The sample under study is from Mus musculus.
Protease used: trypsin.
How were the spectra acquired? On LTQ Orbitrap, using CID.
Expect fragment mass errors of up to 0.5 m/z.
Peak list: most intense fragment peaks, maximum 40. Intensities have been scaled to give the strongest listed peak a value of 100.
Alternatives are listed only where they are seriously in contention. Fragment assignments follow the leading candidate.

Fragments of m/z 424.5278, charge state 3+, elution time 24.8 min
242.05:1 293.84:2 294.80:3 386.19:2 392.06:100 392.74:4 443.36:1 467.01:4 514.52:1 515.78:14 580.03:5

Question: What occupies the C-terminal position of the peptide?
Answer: Lysine, K.

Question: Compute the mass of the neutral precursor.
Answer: 1270.562 Da, from (m/z − 1.00728) × 3.

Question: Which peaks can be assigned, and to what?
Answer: 294.80 = y5++, 386.19 = b4, 392.06 = precursor-H3PO4+++, 467.01 = y9-H3PO4++, 515.78 = y9++, 580.03 = y10++

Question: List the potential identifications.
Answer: LKSGMS(ph)PEQSK (0.90)

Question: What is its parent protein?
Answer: Serine/arginine repetitive matrix protein 2 (Srrm2, Q8BTI8), residues 1092 to 1102.